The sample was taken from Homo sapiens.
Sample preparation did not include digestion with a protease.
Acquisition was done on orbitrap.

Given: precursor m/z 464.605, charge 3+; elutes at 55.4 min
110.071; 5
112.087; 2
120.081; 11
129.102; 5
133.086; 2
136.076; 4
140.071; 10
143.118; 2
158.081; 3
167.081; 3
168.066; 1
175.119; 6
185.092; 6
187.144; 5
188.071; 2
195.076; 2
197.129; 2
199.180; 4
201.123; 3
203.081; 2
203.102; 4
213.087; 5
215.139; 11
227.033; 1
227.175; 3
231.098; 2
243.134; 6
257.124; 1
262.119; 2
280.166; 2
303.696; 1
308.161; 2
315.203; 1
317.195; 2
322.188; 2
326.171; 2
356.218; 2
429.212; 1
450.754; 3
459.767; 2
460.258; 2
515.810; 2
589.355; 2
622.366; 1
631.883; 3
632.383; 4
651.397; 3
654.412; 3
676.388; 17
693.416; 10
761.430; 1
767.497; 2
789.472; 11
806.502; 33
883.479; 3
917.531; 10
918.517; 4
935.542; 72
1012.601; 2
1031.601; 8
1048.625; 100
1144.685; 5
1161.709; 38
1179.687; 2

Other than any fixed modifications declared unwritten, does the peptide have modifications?
Negative.

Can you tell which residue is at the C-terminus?
R, that is, arginine.

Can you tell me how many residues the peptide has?
Number of residues: 11.

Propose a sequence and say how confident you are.
ETLLEISKRFR (prob. 99%)

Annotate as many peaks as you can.
y1: 175.119
y2: 322.188
y4^2: 303.696
y5: 693.416
y6: 806.502
y7: 935.542
y8: 1048.625
y9: 1161.709
y10^2: 631.883
b2: 231.098
y4-NH3: 589.355
y5-NH3: 676.388
y6-NH3: 789.472
y7-H2O: 917.531
y7-NH3: 918.517
y7-NH3^2: 459.767
y8-NH3: 1031.601
y8-H2O^2: 515.810
y9-NH3: 1144.685
b2-H2O: 213.087
b3-H2O: 326.171
a2: 203.102
int TL-CO: 187.144
int TL-H2O: 197.129
int LL-CO: 199.180
int IS: 201.123
int TL: 215.139
int LL: 227.175
int LE: 243.134
int LLE: 356.218
R-NH3 immonium: 112.087
F immonium: 120.081